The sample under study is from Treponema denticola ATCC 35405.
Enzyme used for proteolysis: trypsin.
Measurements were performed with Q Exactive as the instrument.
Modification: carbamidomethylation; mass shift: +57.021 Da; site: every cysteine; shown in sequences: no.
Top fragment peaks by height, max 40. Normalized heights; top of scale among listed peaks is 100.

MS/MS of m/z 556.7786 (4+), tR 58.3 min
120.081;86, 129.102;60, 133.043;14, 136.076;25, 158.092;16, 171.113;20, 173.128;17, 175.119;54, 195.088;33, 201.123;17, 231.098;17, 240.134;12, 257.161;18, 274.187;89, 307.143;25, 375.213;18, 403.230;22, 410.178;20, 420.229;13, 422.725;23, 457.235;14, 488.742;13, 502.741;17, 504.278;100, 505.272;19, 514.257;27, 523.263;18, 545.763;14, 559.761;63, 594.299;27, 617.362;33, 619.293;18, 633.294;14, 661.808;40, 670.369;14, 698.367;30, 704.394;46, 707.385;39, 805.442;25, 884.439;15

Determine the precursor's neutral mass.
With 1.00728 as the proton mass, (m/z − 1.00728) × 4 = 2223.085 Da.

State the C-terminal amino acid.
Arginine, symbol R.

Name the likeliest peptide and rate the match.
HGGGTIALHCNFGPTSLTEVR, almost certain, 99%

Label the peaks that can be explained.
175.12: y_1, 274.19: y_2, 403.23: y_3, 504.28: y_4, 617.36: y_5, 704.39: y_6, 805.44: y_7, 195.09: b_2, 410.18: b_5, 523.26: b_6, 594.30: b_7, 707.39: b_8, 422.73: b_9 2+, 502.74: b_10 2+, 559.76: b_11 2+, 633.29: b_12 2+, 661.81: b_13 2+, 158.09: y_1-NH3, 257.16: y_2-NH3, 173.13: internal SL-CO, 201.12: internal SL, 231.10: internal TE, 120.08: imm. F, 133.04: imm. C(cam)

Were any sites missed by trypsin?
None were missed.

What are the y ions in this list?
y1, y2, y3, y4, y5, y6 and y7.